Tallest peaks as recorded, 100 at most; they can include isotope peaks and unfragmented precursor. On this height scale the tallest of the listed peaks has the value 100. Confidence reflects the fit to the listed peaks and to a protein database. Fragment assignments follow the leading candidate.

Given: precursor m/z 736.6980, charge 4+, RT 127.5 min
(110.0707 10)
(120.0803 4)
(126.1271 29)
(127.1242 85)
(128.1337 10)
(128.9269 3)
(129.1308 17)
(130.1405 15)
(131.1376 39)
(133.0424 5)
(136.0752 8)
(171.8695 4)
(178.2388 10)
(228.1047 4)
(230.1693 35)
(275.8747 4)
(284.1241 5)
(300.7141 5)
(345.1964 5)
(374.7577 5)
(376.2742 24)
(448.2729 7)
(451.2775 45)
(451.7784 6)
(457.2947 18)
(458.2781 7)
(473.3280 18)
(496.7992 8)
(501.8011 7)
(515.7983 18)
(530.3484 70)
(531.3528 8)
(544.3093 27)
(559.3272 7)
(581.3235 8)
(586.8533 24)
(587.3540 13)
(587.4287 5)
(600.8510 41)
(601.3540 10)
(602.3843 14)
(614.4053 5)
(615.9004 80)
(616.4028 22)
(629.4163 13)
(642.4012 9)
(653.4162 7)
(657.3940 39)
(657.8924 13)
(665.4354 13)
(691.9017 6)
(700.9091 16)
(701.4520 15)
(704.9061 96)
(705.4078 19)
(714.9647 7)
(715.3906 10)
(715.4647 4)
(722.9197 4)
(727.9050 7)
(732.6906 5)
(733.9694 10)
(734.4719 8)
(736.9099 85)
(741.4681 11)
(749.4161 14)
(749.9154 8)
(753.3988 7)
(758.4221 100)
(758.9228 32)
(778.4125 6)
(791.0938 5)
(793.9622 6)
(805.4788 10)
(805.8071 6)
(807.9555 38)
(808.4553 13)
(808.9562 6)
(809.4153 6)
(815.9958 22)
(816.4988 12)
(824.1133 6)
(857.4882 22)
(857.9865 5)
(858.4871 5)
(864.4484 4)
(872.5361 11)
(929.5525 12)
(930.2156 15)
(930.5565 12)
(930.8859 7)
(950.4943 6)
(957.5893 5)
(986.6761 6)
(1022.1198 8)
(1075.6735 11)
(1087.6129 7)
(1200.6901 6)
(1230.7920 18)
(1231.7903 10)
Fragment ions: 758.4221 (b10^2), 127.1242 (tag reporter), 615.9004 (y7^2), 530.3484 (y3), 451.2775 (b4^2), 600.8510 (b7^2), 131.1376 (tag reporter), 657.3940 (b8^2), 807.9555 (b11^2), 230.1693 (cleaved tag), 758.9228 (b10^2 isotope), 126.1271 (tag reporter), 544.3093 (b6^2), 376.2742 (y1), 815.9958 (y11^2), 857.4882 (b12^2), 616.4028 (y7^2 isotope), 515.7983 (b5^2), 1230.7920 (y7), 129.1308 (tag reporter), 700.9091 (b9^2), 130.1405 (tag reporter), 701.4520 (int(VPFK(+229.16))), 602.3843 (int(PFK(+229.16))), 749.4161 (b10-H2O^2), 665.4354 (y8^2), 808.4553 (b11^2 isotope), 657.8924 (b8^2 isotope), 629.4163 (y4), 816.4988 (y11^2 isotope), 872.5361 (y12^2), 128.1337 (tag reporter), 1231.7903 (y7 isotope), 601.3540 (b7^2 isotope), 805.4788 (b16^3), 1022.1198 (y15^2), 749.9154 (b10-H2O^2 isotope), 531.3528 (y3 isotope), 714.9647 (y9^2), 1087.6129 (b6), 808.9562 (b11^2 2nd isotope), 691.9017 (b9-H2O^2), 805.8071 (b16^3 isotope), 1200.6901 (b7), 986.6761 (y5), 451.7784 (b4^2 isotope), 857.9865 (b12^2 isotope), 858.4871 (b12^2 2nd isotope), 957.5893 (y14^2), 587.4287 (b1), 715.4647 (y9^2 isotope), 120.0803 (immonium F)
First choice: (+229.16)-K(+229.16)AQDEGLLSDVVPFK(+229.16)VPGK(+229.16)
P(correct): 0.98
Not ruled out: none close
Modifications: a TMT 6/10/11-plex tag on the N-terminus, a TMT 6/10/11-plex tag on K1, a TMT 6/10/11-plex tag on K15 and a TMT 6/10/11-plex tag on K19
Monoisotopic mass: 2942.7616 Da
Protein: Trifunctional enzyme subunit beta, mitochondrial (HADHB, A0ABI7XL76)
Position in protein: 289-307
Organism: Felis catus
Order not shown by the fragments: A2-D4, P13-F14, P17-G18

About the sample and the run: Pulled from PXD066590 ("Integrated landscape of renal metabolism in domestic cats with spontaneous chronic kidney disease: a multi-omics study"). Derived from Felis catus. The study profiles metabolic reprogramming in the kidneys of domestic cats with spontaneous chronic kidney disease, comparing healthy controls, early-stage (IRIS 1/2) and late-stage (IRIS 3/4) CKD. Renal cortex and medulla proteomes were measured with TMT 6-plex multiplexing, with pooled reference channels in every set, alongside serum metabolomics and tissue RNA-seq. Sample conditions: material: kidney medulla. Digest: trypsin. Acquired on Orbitrap Fusion Lumos.